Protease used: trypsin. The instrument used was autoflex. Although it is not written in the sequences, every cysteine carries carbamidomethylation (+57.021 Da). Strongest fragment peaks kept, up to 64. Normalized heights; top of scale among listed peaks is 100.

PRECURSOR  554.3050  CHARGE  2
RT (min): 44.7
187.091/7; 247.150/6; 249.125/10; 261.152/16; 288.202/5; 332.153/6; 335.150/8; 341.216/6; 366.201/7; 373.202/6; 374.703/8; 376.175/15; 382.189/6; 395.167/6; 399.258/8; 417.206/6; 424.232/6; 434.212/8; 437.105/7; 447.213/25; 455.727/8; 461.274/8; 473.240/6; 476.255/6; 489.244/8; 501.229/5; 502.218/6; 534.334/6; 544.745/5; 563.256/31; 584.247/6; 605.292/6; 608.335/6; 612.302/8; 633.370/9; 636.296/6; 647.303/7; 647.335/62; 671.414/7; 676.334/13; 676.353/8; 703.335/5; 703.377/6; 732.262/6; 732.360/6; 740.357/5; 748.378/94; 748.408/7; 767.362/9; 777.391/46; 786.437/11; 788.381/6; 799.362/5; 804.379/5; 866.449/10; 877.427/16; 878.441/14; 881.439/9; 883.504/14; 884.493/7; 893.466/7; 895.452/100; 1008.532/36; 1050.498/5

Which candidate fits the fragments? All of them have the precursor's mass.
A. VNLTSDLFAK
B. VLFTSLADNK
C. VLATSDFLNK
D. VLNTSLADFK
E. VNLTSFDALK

Choose B, VLFTSLADNK.

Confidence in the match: 99%
Identified fragments:
261.152: y2
376.175: y3
447.213: y4
461.274: b4
647.335: y6
748.378: y7
877.427: y8-H2O
878.441: y8-NH3
895.452: y8
1008.532: y9